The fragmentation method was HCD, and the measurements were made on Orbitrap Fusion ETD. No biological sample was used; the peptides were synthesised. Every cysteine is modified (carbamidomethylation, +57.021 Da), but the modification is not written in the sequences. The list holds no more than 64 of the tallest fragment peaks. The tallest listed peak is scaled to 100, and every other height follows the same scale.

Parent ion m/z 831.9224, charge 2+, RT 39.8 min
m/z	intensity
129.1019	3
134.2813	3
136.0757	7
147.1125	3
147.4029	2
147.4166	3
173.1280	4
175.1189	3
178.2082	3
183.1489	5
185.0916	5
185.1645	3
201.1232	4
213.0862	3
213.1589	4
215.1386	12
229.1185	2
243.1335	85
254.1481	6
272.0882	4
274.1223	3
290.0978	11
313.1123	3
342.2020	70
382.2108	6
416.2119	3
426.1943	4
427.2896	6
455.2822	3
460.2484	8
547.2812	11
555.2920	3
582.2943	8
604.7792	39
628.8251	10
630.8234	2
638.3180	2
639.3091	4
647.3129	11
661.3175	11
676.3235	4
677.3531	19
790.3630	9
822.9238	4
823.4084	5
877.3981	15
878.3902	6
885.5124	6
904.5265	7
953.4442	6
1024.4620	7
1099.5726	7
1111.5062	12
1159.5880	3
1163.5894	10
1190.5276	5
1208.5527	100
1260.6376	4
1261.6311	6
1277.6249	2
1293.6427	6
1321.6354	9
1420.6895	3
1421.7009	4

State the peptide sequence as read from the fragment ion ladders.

The neutral mass is 1661.830 Da for the 2+ precursor at m/z 831.9224.

y ladder from the C-terminus, baseline water + proton = 19.018:
y1 175.1189: +156.1011 = R
y ion 460.2484: +285.1295 = possibly E + R, or V + W (order not shown)
y ion 547.2812: +87.0328 = S
y ion 676.3235: +129.0423 = E
y ion 790.3630: +114.0395 = N
y ion 877.3981: +87.0351 = S
y ion 1024.4620: +147.0639 = F
y ion 1111.5062: +87.0442 = S
y ion 1208.5527: +97.0465 = P
y ion 1321.6354: +113.0827 = L/I
y ion 1420.6895: +99.0541 = V
The whole peptide (MH+) lies 242.15 above the last y ion, matching possibly K + N (order not shown)

b ions, from the N-terminus, starting at a proton (1.007):
b2 243.1335: +242.1262 = possibly E + L/I, or K + N (order not shown)
b3 342.2020: +99.0685 = V
b4 455.2822: +113.0802 = L/I

From these steps alone: [242.1262]VLPSFSNES[285.1295]R. Any L could be I.

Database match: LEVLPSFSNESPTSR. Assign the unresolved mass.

242.1262 Da is LE, whose residues add up to 242.127.
285.1295 Da is PTS, whose residues add up to 285.132.
Its calculated mass is 1661.826 Da, and the precursor gives 1661.830.

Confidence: 0.99
Identified fragments: 1208.5527 is y11 | 243.1335 is b2 | 342.2020 is b3 | 604.7792 is y11(2+) | 877.3981 is y8 | 215.1386 is a2 | 1111.5062 is y10 | 547.2812 is y5 | 661.3175 is y12(2+) | 1321.6354 is y12 | 790.3630 is y7 | 460.2484 is y4 | 1024.4620 is y9 | 427.2896 is a4 | 878.3902 is y8 13C | 823.4084 is precursor-NH3(2+) | 1190.5276 is y11-H2O | 185.0916 is PS internal | 1421.7009 is y13 13C | 201.1232 is EV-CO internal | 822.9238 is precursor-H2O(2+) | 213.1589 is VL internal | 676.3235 is y6 | 185.1645 is VL-CO internal | 1420.6895 is y13 | 455.2822 is b4 | 175.1189 is y1 | 229.1185 is EV internal